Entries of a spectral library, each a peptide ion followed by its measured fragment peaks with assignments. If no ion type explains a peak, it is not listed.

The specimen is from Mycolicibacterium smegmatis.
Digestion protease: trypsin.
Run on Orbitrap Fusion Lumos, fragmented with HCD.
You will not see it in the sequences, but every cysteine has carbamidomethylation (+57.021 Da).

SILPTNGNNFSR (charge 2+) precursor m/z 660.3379
120.080 3 imm(F)
171.112 6 internal PT-CO
173.127 40 a(2)
175.118 6 y(1)
199.107 10 internal PT
201.122 67 b(2)
314.206 6 b(3)
494.732 5 y(9)-H2O^2
503.736 100 y(9)^2
560.278 36 y(10)^2
694.324 10 y(6)
808.366 24 y(7)
909.413 20 y(8)
989.445 5 y(9)-NH3
1006.466 78 y(9)
1119.548 6 y(10)
Match probability: 99%

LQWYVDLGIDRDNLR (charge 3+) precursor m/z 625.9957
159.091 5 imm(W)
175.118 6 y(1)
225.122 5 b(2)-NH3
242.149 26 b(2)
337.191 5 y(5)^2
402.245 5 y(3)
479.756 5 y(8)^2
536.296 29 y(9)^2
593.809 10 y(10)^2
643.341 12 y(11)^2
724.875 38 y(12)^2
817.914 100 y(13)^2
873.429 18 y(14)-NH3^2
941.476 6 y(8)-NH3
Match probability: 99%